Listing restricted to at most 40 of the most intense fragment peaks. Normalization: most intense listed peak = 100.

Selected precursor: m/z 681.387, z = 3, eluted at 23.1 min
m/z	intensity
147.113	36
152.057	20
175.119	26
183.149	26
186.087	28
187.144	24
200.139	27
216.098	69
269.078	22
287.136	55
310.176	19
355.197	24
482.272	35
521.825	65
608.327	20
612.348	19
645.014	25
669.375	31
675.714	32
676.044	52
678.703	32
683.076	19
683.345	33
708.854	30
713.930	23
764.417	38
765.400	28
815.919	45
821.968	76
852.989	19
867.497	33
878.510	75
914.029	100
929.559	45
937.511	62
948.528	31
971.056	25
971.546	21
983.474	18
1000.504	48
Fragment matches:
| m/z | ion |
|---|---|
| 147.113 | y1 |
| 310.176 | y2 |
| 929.559 | y8 |
| 521.825 | y9^2 |
| 713.930 | y12^2 |
| 821.968 | y14^2 |
| 878.510 | y15^2 |
| 914.029 | y16^2 |
| 971.056 | y17^2 |
| 216.098 | b2 |
| 287.136 | b3 |
| 1000.504 | b9 |
| 948.528 | b17^2 |
| 983.474 | b9-17 |
| 675.714 | prec-17^3 |
| 186.087 | int. NA |
| 482.272 | int. RDIP |
| 676.044 | prec-17^3 isotope |
Sequences that fit:
- TNALSEIRDIPGRPVIYK	high, 99%
PTMs: none; Elemental formula: C91H152N26O27; Calculated monoisotopic mass: 2041.1320 Da; Bonds covered: 9 of 17; Neutral mass: 2041.139 Da; Residues the ladder does not order: S5-E6, I7-D9, P11-I16

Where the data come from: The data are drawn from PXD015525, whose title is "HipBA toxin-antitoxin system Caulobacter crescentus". Sample from Caulobacter vibrioides NA1000. Sample details: strain: NA1000; material: cells; genotype: wild type; time: exponential phase; medium: PYE; extract: SCX fraction, IMAC phosphopeptide enrichment. For digestion, trypsin was used. The mass spectrometer used was Q Exactive, with HCD as the fragmentation method.